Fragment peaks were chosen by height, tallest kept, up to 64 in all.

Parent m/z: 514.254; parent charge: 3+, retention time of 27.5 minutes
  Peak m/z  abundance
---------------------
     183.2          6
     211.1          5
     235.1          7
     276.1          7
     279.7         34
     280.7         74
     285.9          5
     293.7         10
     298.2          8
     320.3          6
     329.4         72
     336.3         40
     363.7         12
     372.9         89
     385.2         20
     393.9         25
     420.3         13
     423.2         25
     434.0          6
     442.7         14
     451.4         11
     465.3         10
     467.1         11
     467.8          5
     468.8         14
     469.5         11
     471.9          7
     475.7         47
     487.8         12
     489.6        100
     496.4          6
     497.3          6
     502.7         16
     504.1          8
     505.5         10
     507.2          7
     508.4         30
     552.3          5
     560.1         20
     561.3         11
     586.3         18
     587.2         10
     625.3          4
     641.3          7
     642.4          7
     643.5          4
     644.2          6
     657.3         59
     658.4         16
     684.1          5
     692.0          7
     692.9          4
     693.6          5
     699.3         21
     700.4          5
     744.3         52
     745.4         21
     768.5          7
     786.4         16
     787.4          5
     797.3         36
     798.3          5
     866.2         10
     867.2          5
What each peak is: y2 +TR = 276.1 | y3 +F = 423.2 | y5 +PH = 657.3 | y5++ = 329.4 | y6 +S = 744.3 | y6++ = 372.9 | b4 = 797.3 | y6-H2O++ = 363.7 | y8-H2O++ = 468.8 | b3-H3PO4 = 586.3 | b4-H3PO4 = 699.3 | b5-H3PO4 = 786.4 | b5-H3PO4++ = 393.9 | y4++ or y7-H2O+++ = 280.7 | b1 or y7-H2O++ = 420.3 | b5++ or b6-H3PO4++ = 442.7 | y4 or b7++ = 560.1 | precursor-H2O+++ = 508.4 | y5 M+1 = 658.4 | b4-H3PO4 M+1 = 700.4 | y6 M+1 = 745.4 | b5-H3PO4 M+1 = 787.4 | b4 M+1 = 798.3
Interpretation: [TMTpro]-DS[Phospho]PISPHFTR - 0.98
Modifications: a TMTpro tag on the N-terminus and phosphorylation on S2 | Calculated mass: 1539.7407 Da | Matched intensity: 56% | Backbone bonds with an ion: 4 of 9 | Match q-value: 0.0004 | Source protein: Lipopolysaccharide-responsive and beige-like anchor protein (Lrba, Q9ESE1) | Residues: 978-987 | Taxon: Mus musculus

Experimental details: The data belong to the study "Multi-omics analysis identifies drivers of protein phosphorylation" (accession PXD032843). Organism: Mus musculus. Conditions of this sample: strain: Collaborative Cross strains (mixed in multiplex); material: kidney; treatment: fasted 6 hours; extract: Fe-NTA phosphopeptide enrichment; multiplexed samples: male and female mice of 58 Collaborative Cross strains plus pooled reference. Peptides were generated by digestion with trypsin. For these spectra the fragmentation method was CID. MS2 resolution: low (0.5 m/z tolerance).